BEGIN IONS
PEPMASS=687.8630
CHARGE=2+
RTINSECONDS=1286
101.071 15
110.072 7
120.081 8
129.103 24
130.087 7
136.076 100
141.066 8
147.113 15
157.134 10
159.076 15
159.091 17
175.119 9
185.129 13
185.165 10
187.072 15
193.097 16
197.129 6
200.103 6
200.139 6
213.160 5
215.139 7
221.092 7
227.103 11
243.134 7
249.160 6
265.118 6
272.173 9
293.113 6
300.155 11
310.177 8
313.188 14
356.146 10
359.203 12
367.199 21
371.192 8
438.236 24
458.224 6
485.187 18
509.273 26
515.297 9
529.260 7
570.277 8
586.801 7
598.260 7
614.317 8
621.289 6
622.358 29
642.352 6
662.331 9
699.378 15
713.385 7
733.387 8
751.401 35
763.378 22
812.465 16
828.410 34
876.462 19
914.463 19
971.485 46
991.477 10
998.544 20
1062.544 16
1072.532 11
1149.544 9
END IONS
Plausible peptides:
#1 LAQWLTM(ox)GVSPR	confident, 99%
Modified residues: oxidation on M7
Monoisotopic mass: 1373.7126 Da
Explained intensity: 25%
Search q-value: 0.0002
Protein's organism: Vibrio cholerae
Measured neutral mass: 1373.711 Da
Matched peaks:
- y7, 763.378
- y9-CH4SO, 998.544
- y8, 876.462
- imm W, 159.091
- y8-CH4SO, 812.465
- y9, 1062.544
- y7-CH4SO, 699.378
- imm Q, 101.071
- b3, 313.188
- b2, 185.129
- y3, 359.203
- a2, 157.134
- y6, 662.331
- y1, 175.119
- y5, 515.297
- y2, 272.173
- y10-H2O²⁺, 586.801

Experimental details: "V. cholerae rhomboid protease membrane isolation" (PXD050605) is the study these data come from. The sample material stems from Vibrio cholerae O1 biovar El Tor str. N16961. Conditions of this sample: strain: N16961; material: membrane fraction; fraction: gel band 10. The protein sample was treated with trypsin for digestion. Data acquired on Orbitrap Fusion Lumos.